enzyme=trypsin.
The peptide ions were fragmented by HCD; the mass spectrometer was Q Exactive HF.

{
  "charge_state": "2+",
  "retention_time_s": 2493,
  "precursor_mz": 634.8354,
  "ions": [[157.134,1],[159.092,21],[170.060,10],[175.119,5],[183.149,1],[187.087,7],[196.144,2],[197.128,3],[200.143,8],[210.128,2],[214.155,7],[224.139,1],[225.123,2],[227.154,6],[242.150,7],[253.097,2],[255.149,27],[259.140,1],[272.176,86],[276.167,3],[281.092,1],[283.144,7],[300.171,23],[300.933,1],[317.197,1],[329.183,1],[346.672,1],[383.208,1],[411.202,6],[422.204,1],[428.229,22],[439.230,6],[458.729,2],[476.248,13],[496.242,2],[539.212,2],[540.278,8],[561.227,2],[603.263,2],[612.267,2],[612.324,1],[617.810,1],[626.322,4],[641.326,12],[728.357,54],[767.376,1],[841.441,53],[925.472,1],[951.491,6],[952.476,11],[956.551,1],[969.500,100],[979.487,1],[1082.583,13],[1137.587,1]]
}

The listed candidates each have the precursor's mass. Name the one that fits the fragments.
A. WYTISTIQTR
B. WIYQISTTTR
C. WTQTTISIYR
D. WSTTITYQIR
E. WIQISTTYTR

It's E: WIQISTTYTR. Matching b and y ions: 3 for A, 5 for B, 2 for C, 2 for D and 11 for E.

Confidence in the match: confident
Marked peaks: 159.092 Imm-W, 175.119 y1, 214.155 internal-IQ-CO, 242.150 internal-IQ, 259.140 y2-NH3, 272.176 a2, 276.167 y2, 300.171 b2, 329.183 internal-QIS, 411.202 b3-NH3, 422.204 y3-NH3, 428.229 b3, 439.230 y3, 476.248 y8-H2O++, 540.278 y4, 626.322 prec-NH3++, 641.326 y5, 728.357 y6, 841.441 y7, 951.491 y8-H2O, 952.476 y8-NH3, 969.500 y8, 1082.583 y9